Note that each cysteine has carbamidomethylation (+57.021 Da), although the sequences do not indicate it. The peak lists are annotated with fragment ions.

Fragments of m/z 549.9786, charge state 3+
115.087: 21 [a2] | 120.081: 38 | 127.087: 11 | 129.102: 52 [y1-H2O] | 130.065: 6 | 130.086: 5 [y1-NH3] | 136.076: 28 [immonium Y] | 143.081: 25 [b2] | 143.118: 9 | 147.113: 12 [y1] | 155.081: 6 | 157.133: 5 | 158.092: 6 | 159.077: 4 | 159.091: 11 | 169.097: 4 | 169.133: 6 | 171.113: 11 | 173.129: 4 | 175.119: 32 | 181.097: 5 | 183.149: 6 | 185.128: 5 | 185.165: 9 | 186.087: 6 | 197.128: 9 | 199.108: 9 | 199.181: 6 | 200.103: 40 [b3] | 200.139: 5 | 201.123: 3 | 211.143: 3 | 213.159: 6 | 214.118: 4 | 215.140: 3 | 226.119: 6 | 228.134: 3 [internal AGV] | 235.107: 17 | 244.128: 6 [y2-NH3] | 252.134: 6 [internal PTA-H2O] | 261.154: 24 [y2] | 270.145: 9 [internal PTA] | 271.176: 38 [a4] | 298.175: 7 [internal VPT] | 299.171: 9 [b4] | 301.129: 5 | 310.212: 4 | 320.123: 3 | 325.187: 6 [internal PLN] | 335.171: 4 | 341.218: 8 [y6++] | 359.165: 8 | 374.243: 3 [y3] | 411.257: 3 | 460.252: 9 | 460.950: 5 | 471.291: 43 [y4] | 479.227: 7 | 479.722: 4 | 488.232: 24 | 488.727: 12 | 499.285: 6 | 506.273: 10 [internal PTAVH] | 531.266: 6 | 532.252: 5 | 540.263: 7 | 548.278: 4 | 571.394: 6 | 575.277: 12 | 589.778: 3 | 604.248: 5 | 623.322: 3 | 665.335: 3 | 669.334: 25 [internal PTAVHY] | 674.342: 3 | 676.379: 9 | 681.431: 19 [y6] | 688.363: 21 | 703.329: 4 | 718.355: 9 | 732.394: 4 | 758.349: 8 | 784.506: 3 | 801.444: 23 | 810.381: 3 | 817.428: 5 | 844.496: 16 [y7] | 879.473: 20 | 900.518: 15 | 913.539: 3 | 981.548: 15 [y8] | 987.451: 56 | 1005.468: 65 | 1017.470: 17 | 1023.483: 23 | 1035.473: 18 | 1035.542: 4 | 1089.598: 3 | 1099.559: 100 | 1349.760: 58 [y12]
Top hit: AAGVPTAVHYPIPLNK (confidence 99%)
Modified residues: none; Elemental formula: C77H122N20O20; Explained intensity: 37%; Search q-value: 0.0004; From protein: UDP-2-acetamido-2-deoxy-3-oxo-D-glucuronate aminotransferase (wbpE, Q9HZ76); Residues: 300-315

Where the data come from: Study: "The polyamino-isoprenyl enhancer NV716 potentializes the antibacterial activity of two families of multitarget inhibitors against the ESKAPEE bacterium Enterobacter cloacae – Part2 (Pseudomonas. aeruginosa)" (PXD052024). The sample comes from Pseudomonas aeruginosa BWHPSA046. Recorded for this sample: strain: PAO1; material: total cell lysate; extract: streptavidin enrichment of desthiobiotin-clicked proteins. Protein digestion was performed with trypsin. Analysis was carried out on Q Exactive Plus. Processing: isotope clusters collapsed and converted to charge 1; other peaks left as measured.